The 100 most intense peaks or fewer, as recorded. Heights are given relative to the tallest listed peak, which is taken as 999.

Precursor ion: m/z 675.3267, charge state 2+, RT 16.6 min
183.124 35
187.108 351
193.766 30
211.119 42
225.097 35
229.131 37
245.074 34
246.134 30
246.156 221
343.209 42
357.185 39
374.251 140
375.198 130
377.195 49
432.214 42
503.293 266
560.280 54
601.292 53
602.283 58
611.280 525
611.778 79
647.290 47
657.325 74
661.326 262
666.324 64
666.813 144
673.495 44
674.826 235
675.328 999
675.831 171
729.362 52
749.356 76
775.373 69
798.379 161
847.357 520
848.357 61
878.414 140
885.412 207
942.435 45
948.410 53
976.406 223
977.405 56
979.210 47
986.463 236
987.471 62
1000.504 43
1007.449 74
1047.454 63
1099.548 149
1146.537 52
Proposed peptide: SVREEMDEARK (high)
Modified residues: none
Elemental formula: C53H92N18O21S
Calculated monoisotopic mass: 1348.6405 Da
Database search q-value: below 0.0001
Source protein: Trypanin-like protein (LMXM_34_1810, E9B658)
Position in protein: 191-201
Organism: Leishmania mexicana
Observed mass: 1348.639 Da
Order not fixed by the main ion series: S1-V2, M6-D7
Fragment assignments:
| m/z | ion |
|---|---|
| 675.328 | prec^2 |
| 847.357 | b_7 |
| 187.108 | b_2 |
| 503.293 | y_4 |
| 976.406 | b_8 |
| 675.831 | prec^2 13C |
| 666.813 | prec-17^2 |
| 374.251 | y_3 |
| 878.414 | y_7 |
| 749.356 | y_6 |
| 1007.449 | y_8 |
| 666.324 | prec-18^2 |
| 1047.454 | b_9 |
| 848.357 | b_7 13C |
| 602.283 | b_10^2 |
| 977.405 | b_8 13C |
| 601.292 | b_5 |
| 948.410 | a_8 |
| 1146.537 | y_9-17 |
| 343.209 | b_3 |
| 357.185 | EAR internal |

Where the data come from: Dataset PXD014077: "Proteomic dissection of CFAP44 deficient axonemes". Source organism: Leishmania mexicana MHOM/GT/2001/U1103. Experimental condition: strain: MHOM/GT/2001/U1103 Cas9 T7; material: flagellar skeletons (axonemes) of promastigotes; genotype: parental (Cas9 T7); extract: detergent- and salt-insoluble flagellar skeleton fraction. Protease used: trypsin. Instrument and fragmentation method: Q Exactive, HCD.